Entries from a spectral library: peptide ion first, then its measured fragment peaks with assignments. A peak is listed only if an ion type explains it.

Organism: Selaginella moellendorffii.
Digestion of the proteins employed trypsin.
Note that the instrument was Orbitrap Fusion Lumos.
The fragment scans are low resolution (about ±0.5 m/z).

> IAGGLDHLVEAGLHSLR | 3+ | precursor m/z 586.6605
(375.3, 5) = y3,(525.7, 29) = y15(3+),
(549.2, 21) = y16(3+),(636.4, 11) = a7,
(674.2, 10) = y12(2+),(692.3, 5) = b14(2+),
(730.7, 4) = y13(2+),(777.5, 4) = b8,
(787.8, 100) = y15(2+),(823.3, 32) = y16(2+),
(1005.7, 4) = b10
How sure: 99%

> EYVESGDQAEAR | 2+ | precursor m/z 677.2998
(246.2, 8) = y2,(275.3, 3) = b2-H2O,
(293.2, 8) = b2,(392.3, 7) = b3,
(446.3, 15) = y4,(447.3, 3) = y4 M+1,
(482.0, 12) = y9(2+),(503.3, 16) = b4-H2O,
(521.4, 9) = b4,(531.5, 23) = y10(2+),
(574.5, 11) = y5,(575.4, 3) = y5 M+1,
(590.4, 13) = b5-H2O,(608.4, 10) = b5,
(613.0, 3) = y11(2+),(665.5, 7) = b6,
(668.4, 14) = prec-H2O(2+),(689.5, 14) = y6,
(690.5, 3) = y6 M+1,(746.5, 62) = y7,
(747.5, 16) = y7 M+1,(762.5, 3) = b7-H2O,
(780.6, 4) = b7,(815.6, 4) = y8-H2O,
(816.6, 4) = y8-NH3,(833.6, 100) = y8,
(834.6, 31) = y8 M+1,(890.6, 4) = b8-H2O,
(944.7, 9) = y9-H2O,(945.7, 4) = y9-H2O M+1,
(961.6, 13) = b9-H2O,(962.7, 78) = y9,
(963.7, 26) = y9 M+1,(979.7, 7) = b9,
(1061.7, 26) = y10,(1062.7, 11) = y10 M+1,
(1090.7, 6) = b10-H2O,(1108.7, 9) = b10,
(1109.7, 4) = b10 M+1,(1161.7, 3) = b11-H2O,
(1179.8, 4) = b11
How sure: 99%